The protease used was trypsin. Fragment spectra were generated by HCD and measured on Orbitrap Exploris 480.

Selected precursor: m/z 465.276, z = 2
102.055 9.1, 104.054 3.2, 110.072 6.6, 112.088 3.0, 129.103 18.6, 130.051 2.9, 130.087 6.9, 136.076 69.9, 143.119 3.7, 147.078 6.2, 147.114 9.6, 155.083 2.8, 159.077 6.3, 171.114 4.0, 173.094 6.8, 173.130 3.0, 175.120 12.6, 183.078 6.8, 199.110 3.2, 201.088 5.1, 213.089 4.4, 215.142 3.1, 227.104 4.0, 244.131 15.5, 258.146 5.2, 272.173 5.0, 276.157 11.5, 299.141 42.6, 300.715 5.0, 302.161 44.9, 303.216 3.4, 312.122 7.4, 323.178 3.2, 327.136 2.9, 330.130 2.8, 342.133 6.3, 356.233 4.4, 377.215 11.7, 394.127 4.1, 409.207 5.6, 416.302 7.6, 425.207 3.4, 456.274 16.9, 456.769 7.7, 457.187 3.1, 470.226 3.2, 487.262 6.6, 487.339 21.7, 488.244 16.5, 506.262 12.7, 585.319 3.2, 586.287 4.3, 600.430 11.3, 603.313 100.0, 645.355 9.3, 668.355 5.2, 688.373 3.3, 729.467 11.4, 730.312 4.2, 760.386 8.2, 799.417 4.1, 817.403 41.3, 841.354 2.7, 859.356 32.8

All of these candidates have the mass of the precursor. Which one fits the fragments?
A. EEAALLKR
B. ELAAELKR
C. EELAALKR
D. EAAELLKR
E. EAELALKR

Selected: E, EAELALKR. Totals of matched b and y ions: 6 for A, 3 for B, 4 for C, 5 for D and 9 for E.

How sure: 99%
Ion assignments:
mz,ion
487.339,y4
456.274,p-H2O++
175.120,y1
729.467,y6
600.430,y5
102.055,a1
456.769,p-NH3++
416.302,y3
312.122,b3-H2O
183.078,b2-H2O
173.094,a2
201.088,b2
300.715,y5++
356.233,y6-H2O++
303.216,y2
425.207,b4-H2O
112.088,immonium R-NH3
330.130,b3